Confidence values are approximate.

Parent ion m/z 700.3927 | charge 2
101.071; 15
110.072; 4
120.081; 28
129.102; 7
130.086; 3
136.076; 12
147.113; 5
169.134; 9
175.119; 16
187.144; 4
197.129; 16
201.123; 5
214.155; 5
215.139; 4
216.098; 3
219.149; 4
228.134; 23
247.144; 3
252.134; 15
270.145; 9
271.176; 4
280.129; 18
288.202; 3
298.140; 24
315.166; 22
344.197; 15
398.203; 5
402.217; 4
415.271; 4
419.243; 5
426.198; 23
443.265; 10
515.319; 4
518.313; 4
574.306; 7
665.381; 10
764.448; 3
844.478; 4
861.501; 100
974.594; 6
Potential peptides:
#1 (-17.03)-QSVQIPVFVMIR (prob. 99%)
Error: +1.1 ppm; Intensity explained: 84%; Source protein: Copper homeostasis protein cutC homolog (CUTC, Q9NTM9); Position in protein: 72-83; Observed mass: 1398.771 Da
Peak identities: immonium Q 101.071, immonium F 120.081, int PV-CO 169.134, y1 175.119, int PV 197.129, int VF-CO 219.149, int VQ 228.134, int VF 247.144, a3 270.145, y2-NH3 271.176, b3-H2O 280.129, y2 288.202, b3 298.140, int SVQ 315.166, int PVF 344.197, a4 398.203, y3-NH3 402.217, y3 419.243, b4 426.198, int PVFV 443.265, y4 518.313, int PVFVM 574.306, y5 665.381, y6 764.448, y7-NH3 844.478, y7 861.501, y8 974.594

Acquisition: Sample origin: Homo sapiens. Digestion of the proteins employed trypsin. For these spectra the fragmentation method was HCD.